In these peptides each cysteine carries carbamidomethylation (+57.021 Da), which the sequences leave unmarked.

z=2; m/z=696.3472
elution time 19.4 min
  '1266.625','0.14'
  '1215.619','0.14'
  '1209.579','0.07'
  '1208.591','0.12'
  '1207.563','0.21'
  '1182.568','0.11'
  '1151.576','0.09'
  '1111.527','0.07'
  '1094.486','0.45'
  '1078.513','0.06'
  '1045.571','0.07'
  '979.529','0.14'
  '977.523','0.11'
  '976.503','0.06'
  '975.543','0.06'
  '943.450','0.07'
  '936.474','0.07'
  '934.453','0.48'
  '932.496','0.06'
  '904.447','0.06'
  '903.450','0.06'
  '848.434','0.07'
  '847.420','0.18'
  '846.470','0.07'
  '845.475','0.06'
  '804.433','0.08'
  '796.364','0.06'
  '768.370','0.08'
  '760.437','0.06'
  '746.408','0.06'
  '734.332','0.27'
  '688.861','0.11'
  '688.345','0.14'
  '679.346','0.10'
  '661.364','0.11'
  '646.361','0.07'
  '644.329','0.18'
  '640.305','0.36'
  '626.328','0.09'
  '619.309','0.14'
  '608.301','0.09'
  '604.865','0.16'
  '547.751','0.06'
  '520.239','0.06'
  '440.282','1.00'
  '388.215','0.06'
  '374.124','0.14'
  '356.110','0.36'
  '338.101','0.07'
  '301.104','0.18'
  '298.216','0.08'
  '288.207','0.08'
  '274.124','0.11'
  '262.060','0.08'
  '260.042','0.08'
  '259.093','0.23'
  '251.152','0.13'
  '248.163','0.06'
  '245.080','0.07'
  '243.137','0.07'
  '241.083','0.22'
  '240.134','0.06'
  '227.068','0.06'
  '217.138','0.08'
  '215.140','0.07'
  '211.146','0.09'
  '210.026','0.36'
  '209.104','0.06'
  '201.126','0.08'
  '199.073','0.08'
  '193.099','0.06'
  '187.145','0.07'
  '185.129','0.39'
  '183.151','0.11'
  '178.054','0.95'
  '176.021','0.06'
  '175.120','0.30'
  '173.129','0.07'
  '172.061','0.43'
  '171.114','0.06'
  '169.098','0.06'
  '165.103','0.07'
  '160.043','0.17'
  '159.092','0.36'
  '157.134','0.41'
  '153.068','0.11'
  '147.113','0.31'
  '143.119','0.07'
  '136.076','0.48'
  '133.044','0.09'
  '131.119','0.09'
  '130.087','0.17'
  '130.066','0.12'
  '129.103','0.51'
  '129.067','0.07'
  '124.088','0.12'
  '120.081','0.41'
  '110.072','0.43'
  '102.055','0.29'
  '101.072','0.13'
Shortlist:
1) AIICSIDVESER (confidence 99%)
PTMs: only the fixed ones
Monoisotopic mass: 1390.6762 Da
Precursor mass error: +2.6 ppm
Protein match: Supervillin (Svil, Q8K4L3)
Protein positions: 447-458
Species: Mus musculus
Observed mass: 1390.680 Da
Residues the ladder does not order: A1-I2, E9-E11
Fragment annotation: 175.120 -> y1, 520.239 -> y4, 619.309 -> y5, 734.332 -> y6, 847.420 -> y7, 934.453 -> y8, 1094.486 -> y9, 547.751 -> y9²⁺, 1207.563 -> y10, 185.129 -> b2, 298.216 -> b3, 157.134 -> a2, 102.055 -> Imm-E, 133.044 -> Imm-C(cam)

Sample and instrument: In terms of species, the sample is from Mus musculus. Sample conditions: strain: C2C12; material: cells; treatment: lactate; dose: 50 mM; extract: anti-lactyl-lysine immunoprecipitation. Digestion was done with trypsin. Acquisition: HCD on Orbitrap Exploris 480.